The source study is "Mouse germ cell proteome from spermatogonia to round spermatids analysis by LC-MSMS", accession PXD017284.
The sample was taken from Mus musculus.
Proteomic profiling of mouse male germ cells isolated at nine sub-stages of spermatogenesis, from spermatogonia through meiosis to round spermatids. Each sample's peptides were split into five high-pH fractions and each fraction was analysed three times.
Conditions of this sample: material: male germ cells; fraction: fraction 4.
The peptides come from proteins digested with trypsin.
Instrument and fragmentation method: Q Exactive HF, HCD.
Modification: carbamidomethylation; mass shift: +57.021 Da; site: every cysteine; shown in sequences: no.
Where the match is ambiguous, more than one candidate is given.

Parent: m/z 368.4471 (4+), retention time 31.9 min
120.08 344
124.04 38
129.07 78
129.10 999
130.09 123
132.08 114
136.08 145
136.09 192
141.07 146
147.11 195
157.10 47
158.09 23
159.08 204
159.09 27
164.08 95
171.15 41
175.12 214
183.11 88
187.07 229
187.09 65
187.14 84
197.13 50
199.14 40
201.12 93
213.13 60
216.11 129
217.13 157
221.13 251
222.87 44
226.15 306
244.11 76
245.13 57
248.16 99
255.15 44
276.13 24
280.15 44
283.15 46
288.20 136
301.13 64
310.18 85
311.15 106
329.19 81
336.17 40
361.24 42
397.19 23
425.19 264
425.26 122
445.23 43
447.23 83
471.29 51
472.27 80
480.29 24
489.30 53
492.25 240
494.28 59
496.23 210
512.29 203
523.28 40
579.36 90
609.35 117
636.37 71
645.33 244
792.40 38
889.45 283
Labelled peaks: 147.11 [y1], 310.18 [y2], 447.23 [y3], 645.33 [y5], 792.40 [y6], 889.45 [y7], 445.23 [y7^2+], 129.07 [b2], 129.10 [y1-H2O], 130.09 [y1-NH3], 283.15 [b6-NH3^2+], 336.17 [internal PTH], 120.08 [imm F], 136.08 [imm Y]
Suggested sequence: AGEVPKPFPTHYK
Est. probability: 99%
Next best: nothing close
Chemical formula: C70H103N17O18; Source protein: Poly(ADP-ribose) glycohydrolase (Parg, O88622); Residues whose order the peaks leave open: A1-G2, E3-K6, P9-T10